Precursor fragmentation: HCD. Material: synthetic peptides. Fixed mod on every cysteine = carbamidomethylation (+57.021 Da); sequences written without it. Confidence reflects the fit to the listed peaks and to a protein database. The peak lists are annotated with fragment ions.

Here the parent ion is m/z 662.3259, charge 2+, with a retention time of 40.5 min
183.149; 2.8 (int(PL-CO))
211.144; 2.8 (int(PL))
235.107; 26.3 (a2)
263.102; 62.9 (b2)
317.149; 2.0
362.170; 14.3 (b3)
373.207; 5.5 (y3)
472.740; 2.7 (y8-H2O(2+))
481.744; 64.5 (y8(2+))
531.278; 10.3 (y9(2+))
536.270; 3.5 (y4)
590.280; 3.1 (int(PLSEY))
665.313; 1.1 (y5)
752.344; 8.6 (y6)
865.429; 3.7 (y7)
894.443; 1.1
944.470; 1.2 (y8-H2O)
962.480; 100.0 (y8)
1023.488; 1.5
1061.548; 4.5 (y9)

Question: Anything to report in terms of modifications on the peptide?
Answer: No, nothing to report.

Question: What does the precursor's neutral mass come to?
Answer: In daltons, 1322.637, from (m/z − 1.00728) × 2.

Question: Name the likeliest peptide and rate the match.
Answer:
* DFVPLSEYPEK (prob. 99%)

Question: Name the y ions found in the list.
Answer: y3, y4, y5, y6, y7, y8 and y9.